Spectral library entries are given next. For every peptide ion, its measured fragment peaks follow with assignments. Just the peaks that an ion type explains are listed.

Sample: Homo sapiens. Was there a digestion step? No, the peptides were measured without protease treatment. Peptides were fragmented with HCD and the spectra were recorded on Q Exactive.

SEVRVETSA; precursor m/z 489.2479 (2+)
72.0815 100 imm. V
74.0607 30 imm. T
84.0449 31 imm. E-H2O
90.0555 51 y1
102.0553 39 imm. E
159.0764 42 y2-H2O
177.0869 93 y2
189.0869 84 a2
217.0818 71 b2
700.3622 70 b6
761.4159 47 y7
783.4006 34 b7-H2O
801.4095 62 b7
888.4408 24 b8
Conf.: confident

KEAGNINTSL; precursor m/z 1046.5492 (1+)
84.0815 48 imm. K-NH3
86.0972 32 imm. L/I
356.1945 15 AGNI internal
483.2187 49 b5-NH3
500.2487 29 b5
585.3394 40 a6
596.3065 41 b6-NH3
613.3306 100 b6
710.3470 28 b7-NH3
727.3725 63 b7
789.4194 38 y8
811.3900 14 b8-NH3
828.4248 59 b8
915.4606 60 b9
1028.5432 83 prec-H2O
1029.5334 89 prec-NH3
Conf.: confident

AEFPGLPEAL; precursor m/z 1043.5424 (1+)
86.0969 7 imm. L/I
120.0809 8 imm. F
155.0812 5 PG internal
199.1075 4 PE-CO internal
227.1024 25 PE internal
268.1652 15 PGL internal
298.1396 16 PEA internal
348.1550 6 b3
411.2237 5 y4-H2O
415.2340 7 FPGL internal
429.2343 100 y4
494.2604 7 PGLPE internal
502.2296 8 b5
542.3188 5 y5
565.2983 10 PGLPEA internal
587.3185 24 a6
597.3034 6 b6-H2O
615.3134 45 b6
696.3916 61 y7
843.4595 14 y8
912.4431 4 b9
Conf.: confident

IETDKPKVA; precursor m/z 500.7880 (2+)
70.0659 8 imm. P
72.0815 18 imm. V
84.0813 12 imm. K-NH3
86.0970 100 imm. L/I
102.0554 6 imm. E
189.1233 11 y2
215.1390 49 a2
226.1548 9 KP internal
243.1338 42 b2
379.7240 12 y7++
414.2729 14 y4
435.2409 9 y8-H2O++
444.2465 10 y8++
447.2558 7 b8-H2O++
456.2612 11 b8++
491.7826 12 prec-H2O++
542.3653 7 y5
657.3928 7 y6
758.4399 49 y7
812.4513 5 b7
869.4673 7 y8-H2O
887.4829 17 y8
Conf.: confident